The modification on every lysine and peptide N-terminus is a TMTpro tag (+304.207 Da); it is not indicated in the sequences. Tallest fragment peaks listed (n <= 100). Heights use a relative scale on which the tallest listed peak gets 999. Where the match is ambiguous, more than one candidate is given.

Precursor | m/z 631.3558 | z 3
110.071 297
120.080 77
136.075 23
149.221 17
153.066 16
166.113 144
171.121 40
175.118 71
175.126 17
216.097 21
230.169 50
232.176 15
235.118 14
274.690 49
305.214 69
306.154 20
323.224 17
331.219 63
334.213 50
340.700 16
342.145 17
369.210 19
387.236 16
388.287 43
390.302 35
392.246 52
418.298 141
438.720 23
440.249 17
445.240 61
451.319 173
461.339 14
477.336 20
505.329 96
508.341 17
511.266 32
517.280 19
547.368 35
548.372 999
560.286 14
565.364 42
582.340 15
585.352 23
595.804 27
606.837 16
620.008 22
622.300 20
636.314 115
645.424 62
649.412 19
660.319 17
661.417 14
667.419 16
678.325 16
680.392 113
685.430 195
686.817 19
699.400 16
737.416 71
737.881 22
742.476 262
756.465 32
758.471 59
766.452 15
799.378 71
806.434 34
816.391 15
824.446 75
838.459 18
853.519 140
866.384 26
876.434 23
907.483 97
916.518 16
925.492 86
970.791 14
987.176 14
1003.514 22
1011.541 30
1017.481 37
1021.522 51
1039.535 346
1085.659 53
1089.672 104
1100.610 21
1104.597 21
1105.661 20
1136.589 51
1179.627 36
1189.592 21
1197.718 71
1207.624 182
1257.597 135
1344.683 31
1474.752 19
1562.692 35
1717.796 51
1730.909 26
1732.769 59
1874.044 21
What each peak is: 110.071 (imm H), 120.080 (imm F), 216.097 (int. TN), 235.118 (int. HP), 274.690 (y2++), 305.214 (tag ion), 306.154 (int. PAH), 390.302 (a1), 418.298 (b1), 451.319 (y1), 548.372 (y2), 565.364 (b2), 606.837 (y9++), 667.419 (y3-H2O), 680.392 (b3), 685.430 (y3), 737.416 (b4), 737.881 (y11++), 756.465 (y4), 806.434 (b5-H2O), 824.446 (b5), 853.519 (y5), 907.483 (b6-H2O), 925.492 (b6), 1011.541 (a7), 1021.522 (b7-H2O), 1039.535 (b7), 1136.589 (b8), 1179.627 (a9), 1207.624 (b9), 1344.683 (b10), 1474.752 (y11)
Peptide call: IFDGSTNPAHPK (confidence 0.99)
PTMs: only the fixed ones
Monoisotopic mass: 1891.0449 Da
Share of listed intensity explained: 58%
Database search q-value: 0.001
Protein's organism: Mus musculus
Observed mass: 1891.046 Da
Peptide ends: one end was not made by the enzyme
Order not fixed by the main ion series: none

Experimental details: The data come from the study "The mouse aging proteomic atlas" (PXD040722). Species sampled: Mus musculus. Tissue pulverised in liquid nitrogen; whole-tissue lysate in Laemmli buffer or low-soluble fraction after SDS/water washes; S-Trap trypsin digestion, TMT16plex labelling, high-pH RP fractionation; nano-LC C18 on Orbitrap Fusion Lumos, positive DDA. Protease used: trypsin. MS/MS acquired on Orbitrap Fusion Lumos.